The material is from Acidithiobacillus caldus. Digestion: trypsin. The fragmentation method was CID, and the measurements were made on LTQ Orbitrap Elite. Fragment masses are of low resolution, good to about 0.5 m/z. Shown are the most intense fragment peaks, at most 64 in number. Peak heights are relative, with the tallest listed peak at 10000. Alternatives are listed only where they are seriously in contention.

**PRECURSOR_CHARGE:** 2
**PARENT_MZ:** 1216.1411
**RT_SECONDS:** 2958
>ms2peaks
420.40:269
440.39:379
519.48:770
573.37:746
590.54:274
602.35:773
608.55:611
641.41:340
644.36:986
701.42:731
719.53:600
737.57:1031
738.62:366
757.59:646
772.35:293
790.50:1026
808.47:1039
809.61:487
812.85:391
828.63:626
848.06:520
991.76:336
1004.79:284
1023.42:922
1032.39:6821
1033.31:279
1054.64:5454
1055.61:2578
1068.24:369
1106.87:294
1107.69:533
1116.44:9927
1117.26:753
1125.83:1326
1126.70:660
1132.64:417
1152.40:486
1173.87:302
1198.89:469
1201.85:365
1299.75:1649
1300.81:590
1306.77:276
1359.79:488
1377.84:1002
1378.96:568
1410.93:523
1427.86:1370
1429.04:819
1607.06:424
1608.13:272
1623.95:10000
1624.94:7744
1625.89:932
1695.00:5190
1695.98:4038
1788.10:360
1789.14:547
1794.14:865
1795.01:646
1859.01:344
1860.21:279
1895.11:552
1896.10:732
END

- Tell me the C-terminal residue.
  R = arginine.

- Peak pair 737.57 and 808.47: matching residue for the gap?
  The gap amounts to 70.90; the matching residue is alanine (A) at residue mass 71.04.

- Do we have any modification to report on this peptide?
  No reportable modification.

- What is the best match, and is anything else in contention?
  EAPAPATVAPVQSSAPEALAAQAQR, secure

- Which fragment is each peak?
  519.48 [b(6)-H2O], 573.37 [y(5)], 641.41 [y(13)-H2O^2+], 644.36 [y(6)], 719.53 [b(8)-H2O], 737.57 [b(8)], 738.62 [b(8) isotope], 757.59 [y(7)], 790.50 [b(9)-H2O], 808.47 [b(9)], 809.61 [b(9) isotope], 828.63 [y(8)], 848.06 [y(17)^2+], 1004.79 [b(11)], 1023.42 [y(21)-H2O^2+], 1032.39 [y(21)^2+], 1054.64 [y(10)], 1055.61 [y(10) isotope], 1107.69 [y(11)-H2O], 1116.44 [y(23)^2+], 1125.83 [y(11)], 1126.70 [y(11) isotope], 1132.64 [b(12)], 1201.85 [b(13)-H2O], 1299.75 [y(13)], 1300.81 [y(13) isotope], 1306.77 [b(14)], 1359.79 [b(15)-H2O], 1377.84 [b(15)], 1378.96 [b(15) isotope], 1427.86 [y(14)], 1429.04 [y(14) isotope], 1623.95 [y(16)], 1624.94 [y(16) isotope], 1695.00 [y(17)], 1695.98 [y(17) isotope], 1788.10 [b(19)], 1794.14 [y(18)], 1795.01 [y(18) isotope], 1859.01 [b(20)], 1860.21 [b(20) isotope], 1895.11 [y(19)], 1896.10 [y(19) isotope]

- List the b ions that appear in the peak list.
  b8, b9, b11, b12, b14, b15, b19 and b20.